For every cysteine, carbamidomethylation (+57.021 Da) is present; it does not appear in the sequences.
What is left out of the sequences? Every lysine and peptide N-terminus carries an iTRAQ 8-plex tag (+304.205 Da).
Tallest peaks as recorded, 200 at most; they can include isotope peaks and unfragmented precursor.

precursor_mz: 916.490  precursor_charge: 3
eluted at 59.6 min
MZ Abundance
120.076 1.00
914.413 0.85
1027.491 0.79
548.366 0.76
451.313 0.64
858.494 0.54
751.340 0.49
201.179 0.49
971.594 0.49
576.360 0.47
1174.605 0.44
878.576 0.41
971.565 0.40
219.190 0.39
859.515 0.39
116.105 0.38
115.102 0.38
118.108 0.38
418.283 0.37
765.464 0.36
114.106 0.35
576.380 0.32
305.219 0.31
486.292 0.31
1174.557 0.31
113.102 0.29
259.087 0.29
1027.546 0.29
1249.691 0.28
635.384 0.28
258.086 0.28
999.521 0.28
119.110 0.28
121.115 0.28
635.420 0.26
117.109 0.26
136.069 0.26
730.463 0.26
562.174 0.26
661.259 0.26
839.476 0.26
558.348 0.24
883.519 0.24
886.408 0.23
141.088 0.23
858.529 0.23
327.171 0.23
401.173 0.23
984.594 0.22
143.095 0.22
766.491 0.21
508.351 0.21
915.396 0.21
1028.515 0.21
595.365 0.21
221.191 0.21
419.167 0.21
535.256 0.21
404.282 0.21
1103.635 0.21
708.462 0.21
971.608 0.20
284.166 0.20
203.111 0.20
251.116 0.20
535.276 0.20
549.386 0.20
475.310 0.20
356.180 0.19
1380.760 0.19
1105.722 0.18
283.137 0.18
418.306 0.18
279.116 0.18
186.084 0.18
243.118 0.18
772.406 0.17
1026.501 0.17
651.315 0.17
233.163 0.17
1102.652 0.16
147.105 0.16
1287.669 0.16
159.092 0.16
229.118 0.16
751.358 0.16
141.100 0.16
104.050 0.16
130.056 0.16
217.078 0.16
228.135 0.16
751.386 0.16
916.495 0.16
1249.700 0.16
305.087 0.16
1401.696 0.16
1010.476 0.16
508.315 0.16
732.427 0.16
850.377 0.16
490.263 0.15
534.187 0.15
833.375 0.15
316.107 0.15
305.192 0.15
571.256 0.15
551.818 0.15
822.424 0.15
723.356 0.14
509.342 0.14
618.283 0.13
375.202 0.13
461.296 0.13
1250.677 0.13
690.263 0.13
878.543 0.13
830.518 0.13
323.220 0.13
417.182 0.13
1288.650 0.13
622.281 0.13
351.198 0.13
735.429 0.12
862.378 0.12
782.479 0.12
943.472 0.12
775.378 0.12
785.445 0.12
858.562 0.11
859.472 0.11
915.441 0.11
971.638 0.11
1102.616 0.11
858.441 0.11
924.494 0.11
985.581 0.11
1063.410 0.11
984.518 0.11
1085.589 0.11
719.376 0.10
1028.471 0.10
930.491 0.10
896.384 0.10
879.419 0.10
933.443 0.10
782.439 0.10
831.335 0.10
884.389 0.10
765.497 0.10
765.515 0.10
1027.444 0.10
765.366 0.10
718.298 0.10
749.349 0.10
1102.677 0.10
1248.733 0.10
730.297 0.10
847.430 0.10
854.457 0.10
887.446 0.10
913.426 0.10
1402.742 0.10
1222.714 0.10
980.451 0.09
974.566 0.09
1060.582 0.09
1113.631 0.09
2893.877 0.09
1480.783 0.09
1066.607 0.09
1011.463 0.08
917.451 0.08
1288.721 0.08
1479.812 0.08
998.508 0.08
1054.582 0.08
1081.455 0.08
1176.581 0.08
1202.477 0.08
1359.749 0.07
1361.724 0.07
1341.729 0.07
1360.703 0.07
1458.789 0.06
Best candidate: DDSEYIFLNQLGGILGLSGK
Certainty: very high
Next best: none
Mods: only the fixed ones; Explained intensity: 22%; Cleavages seen: 13 of 19; Order not fixed by the main ion series: D1-D2, S3-E4, Q10-I14
Explained peaks: 451.313 -> y1, 508.351 -> y2, 595.365 -> y3, 708.462 -> y4, 765.464 -> y5, 878.576 -> y6, 535.276 -> b2, 751.340 -> b4, 914.413 -> b5, 1027.491 -> b6, 1174.557 -> b7, 1287.669 -> b8, 1401.696 -> b9, 896.384 -> b5-H2O, 886.408 -> a5, 113.102 -> reporter ion, 114.106 -> reporter ion, 115.102 -> reporter ion, 116.105 -> reporter ion, 117.109 -> reporter ion, 118.108 -> reporter ion, 119.110 -> reporter ion, 121.115 -> reporter ion
Another precursor seems to contribute: IGTPGQLMFMVLDTSTDEAFVPCSGCVGCSATTFSPK, charge 5, m/z 916.23; its peaks: 782.479 -> y4, 883.519 -> y5, 1249.691 -> b9, 1479.812 -> b11

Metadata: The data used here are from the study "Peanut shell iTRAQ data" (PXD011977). The origin of the sample is Arachis hypogaea. The sample: run type: fraction series; material: shell; extract: high-pH reversed-phase peptide fraction; itraq channels: mixed treatment conditions. Enzymatic digestion was performed using trypsin. MS/MS acquired on TripleTOF 5600.